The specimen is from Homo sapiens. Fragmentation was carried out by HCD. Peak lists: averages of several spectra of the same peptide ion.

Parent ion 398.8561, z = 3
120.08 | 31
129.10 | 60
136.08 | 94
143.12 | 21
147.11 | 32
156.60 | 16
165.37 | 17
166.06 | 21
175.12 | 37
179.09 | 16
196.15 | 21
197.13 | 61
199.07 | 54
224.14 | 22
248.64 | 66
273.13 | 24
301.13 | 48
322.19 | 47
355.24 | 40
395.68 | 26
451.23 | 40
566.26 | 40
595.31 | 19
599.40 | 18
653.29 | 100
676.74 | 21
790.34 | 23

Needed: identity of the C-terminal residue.
R = arginine.

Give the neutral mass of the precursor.
First m/z − 1.00728, then × 3: 1193.546 Da.

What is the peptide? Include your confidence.
QLYHSDEFR
How sure: 99%

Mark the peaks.
F immonium at 120.08 | Y immonium at 136.08 | y1 at 175.12 | b2-H2O at 224.14 | YH-CO internal at 273.13 | YH internal at 301.13 | y2 at 322.19 | y6++ at 395.68 | y3 at 451.23 | y4 at 566.26 | y5 at 653.29 | y6 at 790.34